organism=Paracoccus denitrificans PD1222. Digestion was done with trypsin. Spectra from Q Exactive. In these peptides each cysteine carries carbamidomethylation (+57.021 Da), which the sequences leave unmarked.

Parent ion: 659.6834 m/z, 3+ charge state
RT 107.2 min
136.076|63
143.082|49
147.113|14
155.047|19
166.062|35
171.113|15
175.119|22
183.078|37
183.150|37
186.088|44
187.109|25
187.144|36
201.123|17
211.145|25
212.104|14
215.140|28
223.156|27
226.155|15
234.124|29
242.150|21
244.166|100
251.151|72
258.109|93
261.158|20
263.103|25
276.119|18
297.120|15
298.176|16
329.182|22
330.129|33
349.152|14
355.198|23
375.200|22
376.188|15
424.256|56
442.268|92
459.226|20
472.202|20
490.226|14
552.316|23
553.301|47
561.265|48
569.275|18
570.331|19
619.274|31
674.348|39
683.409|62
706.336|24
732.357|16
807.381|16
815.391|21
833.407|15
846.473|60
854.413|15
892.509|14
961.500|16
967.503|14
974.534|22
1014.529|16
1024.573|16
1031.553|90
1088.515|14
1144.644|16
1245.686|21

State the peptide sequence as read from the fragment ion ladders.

The 3+ precursor at m/z 659.6834 corresponds to a neutral mass of 1976.028 Da.

y ladder, read from the C-terminal end, beginning with water plus a proton (19.018):
y1 147.113: +128.095 = K
y2 244.166: +97.053 = P
y4 442.268: +198.102 = a gap, perhaps P + T
y5 570.331: +128.063 = Q
y6 683.409: +113.078 = L/I
y7 846.473: +163.064 = Y
y8 974.534: +128.061 = Q
y9 1031.553: +57.019 = G
y10 1144.644: +113.091 = L/I
y11 1245.686: +101.042 = T
How far from the last y ion to MH+? 731.35 = a gap of unknown composition

b ladder, read from the N-terminal end, beginning with a proton (1.007):
b2 143.082: +142.075 = a gap consistent with A + A
b3 258.109: +115.027 = D
b5 472.202: +214.093 = a gap, perhaps D + V
b6 619.274: +147.072 = F
b7 732.357: +113.083 = L/I
b8 833.407: +101.050 = T

From these steps alone: (142.075 Da)D(214.093 Da)FLTLGQYLQ(198.102 Da)PK. I and L are not distinguished.

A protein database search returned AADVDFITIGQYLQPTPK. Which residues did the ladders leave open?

142.075: AA, 142.074 by calculation
214.093: VD, 214.095 by calculation
198.102: PT, 198.100 by calculation
Peptide mass: 1976.025 Da (calculated).

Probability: 0.99
Interpreted peaks:
y2	244.166
b3	258.109
y4	442.268
y9	1031.553
imm(Y)	136.076
y6	683.409
y7	846.473
y4-18	424.256
b2	143.082
y5-17	553.301
int(GQ)	186.088
int(IT-28)	187.144
int(DVD)	330.129
b6	619.274
int(IT)	215.140
int(DF)	263.103
y5-18	552.316
y8	974.534
b8-18	815.391
y11	1245.686
int(LQ)	242.150
b5	472.202
int(FI)	261.158
y5	570.331
y10	1144.644
y9-17	1014.529
b7	732.357
int(IG)	171.113
b8	833.407
int(DFI)	376.188
y2-18	226.155
y1	147.113
int(GQY)	349.152